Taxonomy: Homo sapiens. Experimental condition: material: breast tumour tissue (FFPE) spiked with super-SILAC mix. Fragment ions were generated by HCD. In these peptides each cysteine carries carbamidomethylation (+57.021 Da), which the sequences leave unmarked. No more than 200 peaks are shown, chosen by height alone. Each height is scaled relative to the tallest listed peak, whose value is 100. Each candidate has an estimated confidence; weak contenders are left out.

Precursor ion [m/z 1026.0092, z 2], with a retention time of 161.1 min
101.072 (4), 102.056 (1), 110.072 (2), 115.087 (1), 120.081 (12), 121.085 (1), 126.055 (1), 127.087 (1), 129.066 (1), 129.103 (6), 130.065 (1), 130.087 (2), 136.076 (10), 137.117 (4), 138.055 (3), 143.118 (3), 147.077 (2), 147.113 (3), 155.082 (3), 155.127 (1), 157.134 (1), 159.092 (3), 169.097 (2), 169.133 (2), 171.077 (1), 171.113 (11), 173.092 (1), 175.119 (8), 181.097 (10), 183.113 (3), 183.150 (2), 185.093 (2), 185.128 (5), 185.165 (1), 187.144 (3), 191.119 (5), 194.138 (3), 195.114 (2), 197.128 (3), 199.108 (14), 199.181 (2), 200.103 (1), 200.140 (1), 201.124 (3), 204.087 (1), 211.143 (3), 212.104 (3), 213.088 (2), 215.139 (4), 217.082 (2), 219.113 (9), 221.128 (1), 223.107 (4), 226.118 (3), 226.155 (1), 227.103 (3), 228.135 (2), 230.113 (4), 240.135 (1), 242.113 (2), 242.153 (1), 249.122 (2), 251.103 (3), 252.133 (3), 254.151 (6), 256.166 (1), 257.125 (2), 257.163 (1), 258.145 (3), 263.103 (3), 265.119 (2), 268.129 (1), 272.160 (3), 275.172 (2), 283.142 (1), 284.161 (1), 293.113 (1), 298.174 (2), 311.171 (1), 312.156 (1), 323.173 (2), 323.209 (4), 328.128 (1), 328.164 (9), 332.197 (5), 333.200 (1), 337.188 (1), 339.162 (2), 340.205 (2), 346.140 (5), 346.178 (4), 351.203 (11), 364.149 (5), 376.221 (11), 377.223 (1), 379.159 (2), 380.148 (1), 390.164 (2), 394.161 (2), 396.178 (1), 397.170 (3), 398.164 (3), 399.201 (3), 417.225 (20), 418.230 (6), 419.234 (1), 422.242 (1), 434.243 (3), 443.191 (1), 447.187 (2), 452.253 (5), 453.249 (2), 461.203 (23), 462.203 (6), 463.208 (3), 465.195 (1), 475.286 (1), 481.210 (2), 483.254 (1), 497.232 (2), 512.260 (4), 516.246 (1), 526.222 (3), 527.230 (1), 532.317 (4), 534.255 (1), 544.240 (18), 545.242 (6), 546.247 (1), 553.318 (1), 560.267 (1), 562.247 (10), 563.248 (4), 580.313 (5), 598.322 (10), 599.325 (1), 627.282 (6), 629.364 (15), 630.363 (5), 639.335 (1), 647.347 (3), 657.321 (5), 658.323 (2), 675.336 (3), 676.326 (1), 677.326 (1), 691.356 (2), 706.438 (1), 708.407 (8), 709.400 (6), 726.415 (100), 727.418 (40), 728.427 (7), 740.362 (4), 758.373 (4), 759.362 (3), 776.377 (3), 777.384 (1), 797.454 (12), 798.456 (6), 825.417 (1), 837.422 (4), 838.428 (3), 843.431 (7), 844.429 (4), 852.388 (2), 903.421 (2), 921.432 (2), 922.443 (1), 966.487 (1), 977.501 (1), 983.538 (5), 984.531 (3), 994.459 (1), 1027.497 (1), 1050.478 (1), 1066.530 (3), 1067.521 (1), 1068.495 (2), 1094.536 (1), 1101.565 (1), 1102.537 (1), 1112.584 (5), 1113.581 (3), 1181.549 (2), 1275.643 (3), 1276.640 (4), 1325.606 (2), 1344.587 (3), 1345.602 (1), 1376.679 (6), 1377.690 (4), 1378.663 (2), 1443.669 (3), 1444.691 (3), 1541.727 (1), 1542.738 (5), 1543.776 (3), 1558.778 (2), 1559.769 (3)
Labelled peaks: imm(Q) = 101.072, imm(E) = 102.056, imm(F) = 120.081, imm(F) isotope = 121.085, int. PG-28 = 127.087, y(1)-18 = 129.103, y(1)-17 = 130.087, imm(Y) = 136.076, y(1) = 147.113, int. PG = 155.082, imm(W) = 159.092, int. AP = 169.097, a(2) = 171.113, b(2)-18 = 181.097, int. VT-18 = 183.113, int. TI-28 = 187.144, int. PP = 195.114, int. TI-18 = 197.128, b(2) = 199.108, int. VT = 201.124, int. TQ-18 = 212.104, int. TI = 215.139, int. DT = 217.082, int. TF-28 = 221.128, int. TQ = 230.113, int. TF = 249.122, int. PPG = 252.133, int. PGV = 254.151, y(2)-18 = 257.163, y(2)-17 = 258.145, int. FD = 263.103, int. TY = 265.119, y(2) = 275.172, int. YE = 293.113, int. APPG = 323.173, b(3)-18 = 328.164, int. TFD-18 = 346.140, b(3) = 346.178, int. PPGV = 351.203, int. TFD = 364.149, y(3) = 376.221, y(3) isotope = 377.223, int. TYE = 394.161, b(4)-18 = 443.191, int. PPGVT = 452.253, b(4) = 461.203, b(4) isotope = 462.203, b(4) 2nd isotope = 463.208, int. TFDT = 465.195, y(4) = 475.286, int. PGVTQ = 483.254, y(5) = 532.317, a(5) = 534.255, b(5)-18 = 544.240, b(5)-18 isotope = 545.242, b(5)-18 2nd isotope = 546.247, b(5) = 562.247, b(5) isotope = 563.248, int. PPGVTQ = 580.313, y(6) = 629.364, y(6) isotope = 630.363, b(6)-18 = 657.321, b(6)-18 isotope = 658.323, b(6) = 675.336, y(7)-18 = 708.407, y(7)-17 = 709.400, y(7) = 726.415, y(7) isotope = 727.418, y(7) 2nd isotope = 728.427, b(7)-18 = 758.373, b(7) = 776.377, b(7) isotope = 777.384, y(8) = 797.454, y(8) isotope = 798.456, b(8)-18 = 921.432, b(8)-18 isotope = 922.443, y(17)^2 = 977.501, y(9) = 983.538, b(9)-18 = 1050.478, b(9) = 1068.495, y(10) = 1112.584, y(10) isotope = 1113.581, y(11) = 1275.643, y(11) isotope = 1276.640, b(11) = 1325.606, y(12) = 1376.679, y(12) isotope = 1377.690
Assignment: PTFDTITYEWAPPGVTQK (confidence 0.90)
PTMs: none
Intensity explained: 65%
Precursor neutral mass: 2050.004 Da
Order not shown by the fragments: none